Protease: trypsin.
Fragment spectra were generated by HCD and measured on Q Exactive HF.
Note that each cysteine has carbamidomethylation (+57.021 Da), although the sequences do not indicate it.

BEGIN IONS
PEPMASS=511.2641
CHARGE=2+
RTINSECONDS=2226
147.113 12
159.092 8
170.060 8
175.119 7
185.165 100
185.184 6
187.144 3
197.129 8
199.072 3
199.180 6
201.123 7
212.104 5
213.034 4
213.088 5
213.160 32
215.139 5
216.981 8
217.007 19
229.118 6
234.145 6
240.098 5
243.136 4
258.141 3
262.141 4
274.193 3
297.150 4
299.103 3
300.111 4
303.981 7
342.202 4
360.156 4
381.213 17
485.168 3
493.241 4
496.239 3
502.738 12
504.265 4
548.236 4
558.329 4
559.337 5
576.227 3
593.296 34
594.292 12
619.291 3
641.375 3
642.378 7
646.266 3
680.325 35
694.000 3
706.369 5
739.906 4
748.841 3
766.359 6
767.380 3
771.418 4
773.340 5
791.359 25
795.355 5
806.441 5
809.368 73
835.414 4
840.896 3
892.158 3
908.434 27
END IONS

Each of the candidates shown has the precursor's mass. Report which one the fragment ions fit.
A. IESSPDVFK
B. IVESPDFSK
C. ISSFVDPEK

Option: B; peptide: IVESPDFSK. Matched b and y ions: 3 for A, 11 for B and 3 for C.

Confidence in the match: confident
Peak labels: 147.113 -> y1, 185.165 -> a2, 201.123 -> internal VE-CO, 213.088 -> internal PD, 213.160 -> b2, 229.118 -> internal VE, 234.145 -> y2, 297.150 -> y5^2, 342.202 -> b3, 360.156 -> internal PDF, 381.213 -> y3, 496.239 -> y4, 593.296 -> y5, 680.325 -> y6, 791.359 -> y7-H2O, 809.368 -> y7, 908.434 -> y8